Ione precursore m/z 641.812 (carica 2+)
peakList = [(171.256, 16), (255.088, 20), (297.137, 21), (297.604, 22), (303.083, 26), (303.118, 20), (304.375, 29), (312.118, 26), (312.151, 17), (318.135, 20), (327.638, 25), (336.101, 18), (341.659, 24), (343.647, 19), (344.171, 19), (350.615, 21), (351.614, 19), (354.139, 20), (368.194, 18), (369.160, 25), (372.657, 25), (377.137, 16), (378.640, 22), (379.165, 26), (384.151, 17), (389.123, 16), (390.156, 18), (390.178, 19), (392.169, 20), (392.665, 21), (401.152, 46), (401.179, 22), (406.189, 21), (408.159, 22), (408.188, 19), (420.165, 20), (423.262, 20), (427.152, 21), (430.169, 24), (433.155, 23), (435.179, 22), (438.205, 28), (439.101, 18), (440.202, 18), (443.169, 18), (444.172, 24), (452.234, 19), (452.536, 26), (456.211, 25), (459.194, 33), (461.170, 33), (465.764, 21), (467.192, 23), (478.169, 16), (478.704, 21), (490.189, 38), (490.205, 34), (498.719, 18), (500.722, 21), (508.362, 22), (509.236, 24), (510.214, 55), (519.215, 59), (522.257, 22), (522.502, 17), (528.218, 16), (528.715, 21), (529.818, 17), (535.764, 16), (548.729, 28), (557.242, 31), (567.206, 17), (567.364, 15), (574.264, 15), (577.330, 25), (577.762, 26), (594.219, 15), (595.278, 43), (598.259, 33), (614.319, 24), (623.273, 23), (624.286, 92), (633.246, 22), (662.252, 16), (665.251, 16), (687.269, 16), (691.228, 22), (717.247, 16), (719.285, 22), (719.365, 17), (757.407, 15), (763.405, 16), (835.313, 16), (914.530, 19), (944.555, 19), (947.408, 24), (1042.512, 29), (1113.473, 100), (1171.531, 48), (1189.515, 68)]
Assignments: none made
Peptide call: unknown
Precursor neutral mass: 1281.609 Da

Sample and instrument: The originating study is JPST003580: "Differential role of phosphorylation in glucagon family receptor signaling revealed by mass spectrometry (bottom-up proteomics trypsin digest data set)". Species of origin: Homo sapiens. The study asks which C-terminal tail residues of glucagon-family class B1 GPCRs (GCGR, GIPR, GLP-1R) become phosphorylated after agonist stimulation. In this bottom-up dataset, HEK293-derived cells transiently expressing FLAG-tagged GCGR or GIPR were stimulated for 10 min with 1 µM native peptide agonist or DMSO vehicle. In a further GCGR experiment, cells were treated with a biotinylated agonist or antagonist and the receptor was enriched on streptavidin. Receptors were immunoprecipitated or enriched and digested with trypsin for phosphopeptide quantification. The proteins had been digested by trypsin.